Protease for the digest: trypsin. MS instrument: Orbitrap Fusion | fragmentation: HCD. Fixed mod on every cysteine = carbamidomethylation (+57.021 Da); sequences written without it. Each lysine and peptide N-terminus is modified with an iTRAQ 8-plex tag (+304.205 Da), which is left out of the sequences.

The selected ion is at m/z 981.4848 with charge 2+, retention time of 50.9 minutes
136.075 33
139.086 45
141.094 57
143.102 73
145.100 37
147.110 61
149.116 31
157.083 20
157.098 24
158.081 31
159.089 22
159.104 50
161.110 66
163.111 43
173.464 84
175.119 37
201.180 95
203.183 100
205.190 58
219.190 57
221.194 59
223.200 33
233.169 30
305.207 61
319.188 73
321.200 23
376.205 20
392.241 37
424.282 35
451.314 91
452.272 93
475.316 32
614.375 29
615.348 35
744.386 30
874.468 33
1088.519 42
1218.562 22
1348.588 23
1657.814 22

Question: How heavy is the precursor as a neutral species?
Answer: Multiplying (m/z − 1.00728) by 2 gives a neutral mass of 1960.955 Da.

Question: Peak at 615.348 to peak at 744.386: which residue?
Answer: Measured gap 129.038 versus residue mass 129.043: a match to glutamate (E).

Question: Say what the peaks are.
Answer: 451.31 y1+ +K, 614.38 y2+ +Y, 874.47 y4+ +EM, 615.35 b2+ +FY, 744.39 b3+ +E, 1088.52 b7+, 1348.59 b9+ +EM, 424.28 a1+, 136.08 imm Y

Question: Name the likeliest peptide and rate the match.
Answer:
1. FYEGTADEMYK, 0.99

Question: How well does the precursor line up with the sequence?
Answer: The error is -7.7 ppm, given a calculated m/z of 981.4924.

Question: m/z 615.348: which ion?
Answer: m/z 615.348 is assigned as b2+, that is, the first 2 residues (FY), charge 1+.

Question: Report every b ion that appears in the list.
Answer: b2, b3, b7 and b9.